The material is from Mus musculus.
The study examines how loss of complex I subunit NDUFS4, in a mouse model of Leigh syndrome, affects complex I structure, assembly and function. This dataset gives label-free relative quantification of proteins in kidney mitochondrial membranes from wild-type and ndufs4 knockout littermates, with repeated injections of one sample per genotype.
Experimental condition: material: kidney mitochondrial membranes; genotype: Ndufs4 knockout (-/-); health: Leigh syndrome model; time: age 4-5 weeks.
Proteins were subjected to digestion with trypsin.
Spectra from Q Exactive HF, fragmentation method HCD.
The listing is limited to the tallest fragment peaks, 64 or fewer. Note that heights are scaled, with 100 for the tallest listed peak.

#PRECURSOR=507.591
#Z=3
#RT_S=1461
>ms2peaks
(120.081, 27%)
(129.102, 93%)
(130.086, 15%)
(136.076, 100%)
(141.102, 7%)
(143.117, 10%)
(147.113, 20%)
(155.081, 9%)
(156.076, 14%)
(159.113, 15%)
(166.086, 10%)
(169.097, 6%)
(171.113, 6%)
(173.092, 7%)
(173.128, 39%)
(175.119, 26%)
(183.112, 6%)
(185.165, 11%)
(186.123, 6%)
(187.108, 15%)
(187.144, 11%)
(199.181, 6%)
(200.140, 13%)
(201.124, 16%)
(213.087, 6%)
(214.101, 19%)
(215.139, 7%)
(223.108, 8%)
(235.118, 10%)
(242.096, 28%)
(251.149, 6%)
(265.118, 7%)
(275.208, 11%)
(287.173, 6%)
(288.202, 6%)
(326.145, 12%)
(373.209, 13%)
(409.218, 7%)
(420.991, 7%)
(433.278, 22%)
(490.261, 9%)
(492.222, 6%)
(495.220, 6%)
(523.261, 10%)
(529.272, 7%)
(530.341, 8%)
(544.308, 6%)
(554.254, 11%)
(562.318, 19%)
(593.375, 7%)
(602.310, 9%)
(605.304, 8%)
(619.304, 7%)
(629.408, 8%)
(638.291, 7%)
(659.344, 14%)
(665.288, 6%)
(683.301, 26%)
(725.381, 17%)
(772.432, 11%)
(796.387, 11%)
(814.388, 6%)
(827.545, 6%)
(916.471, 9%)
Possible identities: {"TSHIDELYESAKK": 0.99}
Chemical formula: C66H105N17O24 | Calculated monoisotopic mass: 1519.7518 Da | Share of listed intensity explained: 42% | Species: Mus musculus | Neutral mass: 1519.751 Da
What each peak is: 129.102 -> y1-H2O; 130.086 -> y1-NH3; 136.076 -> immonium Y; 147.113 -> y1; 275.208 -> y2; 287.173 -> SAK internal; 326.145 -> b3; 433.278 -> y4; 495.220 -> HIDE internal; 544.308 -> y5-H2O; 554.254 -> b5; 562.318 -> y5; 665.288 -> b6-H2O; 683.301 -> b6; 725.381 -> y6; 796.387 -> b7